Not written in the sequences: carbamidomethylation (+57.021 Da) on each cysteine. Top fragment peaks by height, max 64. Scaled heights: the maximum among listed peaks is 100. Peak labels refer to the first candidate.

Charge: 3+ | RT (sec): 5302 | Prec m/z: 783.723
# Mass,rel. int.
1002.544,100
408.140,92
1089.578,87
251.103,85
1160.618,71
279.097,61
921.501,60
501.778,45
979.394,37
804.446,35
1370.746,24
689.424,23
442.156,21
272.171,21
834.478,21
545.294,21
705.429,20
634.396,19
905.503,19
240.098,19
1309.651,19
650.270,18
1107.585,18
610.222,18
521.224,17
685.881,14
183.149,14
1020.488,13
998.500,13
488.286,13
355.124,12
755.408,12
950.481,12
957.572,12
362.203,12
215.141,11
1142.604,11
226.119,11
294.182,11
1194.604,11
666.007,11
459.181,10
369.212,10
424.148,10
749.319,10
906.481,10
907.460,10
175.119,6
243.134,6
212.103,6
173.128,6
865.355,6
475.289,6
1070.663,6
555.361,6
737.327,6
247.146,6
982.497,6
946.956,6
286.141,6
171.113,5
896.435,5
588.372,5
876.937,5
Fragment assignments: y4 362.203, y5 +L 475.289, y6 +L 588.372, y7 +T 689.424, y8 +N(+0.98) 804.446, y10 +PT 1002.544, y10^2 501.778, y11 +S 1089.578, y11^2 545.294, y12 +A 1160.618, y14 +PL 1370.746, y14^2 685.881, b2 +DY 279.097, b3 +E 408.140, b4 +I 521.224, b5 +E 650.270, b7 +SQ 865.355, b8 +N 979.394, y12-H2O 1142.604, a2 251.103, LG internal 171.113, NP internal 212.103, TL internal 215.141, EI internal 243.134, SPT internal 286.141, PLAS internal 369.212, ESQN internal 459.181
Putative peptide: DYEIESQNPLASPTN(+0.98)TLLGSAK
Estimated confidence: 99%
Other possibilities: none
Mods: deamidation on N15
Elemental formula: C101H161N25O39
Calculated monoisotopic mass: 2348.1384 Da
Bonds covered: 14 of 21
Protein: FMR1-interacting protein NUFIP2 (NUFIP2, Q7Z417)
Taxon: Homo sapiens
Measured neutral mass: 2348.147 Da
Order taken from the database: D1-Y2, S6-Q7, P9-L10, P13-T14, G19-K22
Likely interfering peptide: EQDSWSEAGGILFK [z=2] - y2 294.182, y6 634.396, y7 705.429, y9 921.501, y10 1107.585, y12 1309.651

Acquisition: Source species: Homo sapiens. Sample conditions: strain: U2OS; treatment: untreated; time: 0 h; extract: His10-SUMO-2 conjugate purification (denaturing). Peptides were generated by digestion with trypsin. Fragment ions were generated by HCD.